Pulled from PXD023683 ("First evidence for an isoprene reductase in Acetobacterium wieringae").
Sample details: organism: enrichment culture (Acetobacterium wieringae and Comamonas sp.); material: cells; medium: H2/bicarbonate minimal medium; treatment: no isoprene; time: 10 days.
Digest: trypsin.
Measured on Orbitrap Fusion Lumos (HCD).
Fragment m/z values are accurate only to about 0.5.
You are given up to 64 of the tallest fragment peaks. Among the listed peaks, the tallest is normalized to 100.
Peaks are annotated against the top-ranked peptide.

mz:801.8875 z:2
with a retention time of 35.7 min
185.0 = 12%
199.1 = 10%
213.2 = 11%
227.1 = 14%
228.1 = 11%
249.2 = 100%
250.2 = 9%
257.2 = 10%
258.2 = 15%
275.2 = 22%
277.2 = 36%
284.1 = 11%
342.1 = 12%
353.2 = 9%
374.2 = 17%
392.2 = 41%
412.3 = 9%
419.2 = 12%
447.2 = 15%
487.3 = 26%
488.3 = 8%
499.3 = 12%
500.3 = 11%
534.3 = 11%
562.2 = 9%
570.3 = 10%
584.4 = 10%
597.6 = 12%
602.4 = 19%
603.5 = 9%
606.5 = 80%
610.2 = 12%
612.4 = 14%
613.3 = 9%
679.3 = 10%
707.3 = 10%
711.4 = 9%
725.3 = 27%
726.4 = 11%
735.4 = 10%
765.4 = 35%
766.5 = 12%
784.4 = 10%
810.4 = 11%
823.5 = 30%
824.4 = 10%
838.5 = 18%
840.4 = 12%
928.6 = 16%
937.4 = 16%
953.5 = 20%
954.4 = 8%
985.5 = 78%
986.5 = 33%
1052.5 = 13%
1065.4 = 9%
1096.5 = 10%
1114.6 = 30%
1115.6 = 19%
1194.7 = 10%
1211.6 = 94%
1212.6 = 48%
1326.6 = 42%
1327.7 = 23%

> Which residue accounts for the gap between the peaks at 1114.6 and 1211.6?
The two peaks differ by 97.0; this matches proline (P), residue mass 97.1.

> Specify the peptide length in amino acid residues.
It contains 13 residues.

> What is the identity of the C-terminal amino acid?
Lysine, i.e. K.

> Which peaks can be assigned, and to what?
- y2 +QK, 275.2
- y4 +LV, 487.3
- y5 +D, 602.4
- y6 +Y, 765.4
- y7 +Y, 928.6
- y8 +G, 985.5
- y9 +E, 1114.6
- y10 +P, 1211.6
- y10^2+, 606.5
- y11 +D, 1326.6
- b2 +YL, 277.2
- b3 +D, 392.2
- b7, 838.5
- y2-18, 257.2
- y2-17, 258.2
- y5-18, 584.4
- y9-18, 1096.5
- a2, 249.2
- a7, 810.4
- y3 or b3-18, 374.2
- y4 isotope, 488.3
- y5 isotope, 603.5
- y6 isotope, 766.5
- y8 isotope, 986.5
- y9 isotope, 1115.6
- y10 isotope, 1212.6
- y11 isotope, 1327.7

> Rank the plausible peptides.
YLDPEGYYDLVQK
Estimated confidence: 99%

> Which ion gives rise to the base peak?
For m/z 249.2, the assignment is a2: the first 2 residues (YL), charge 1+, minus CO.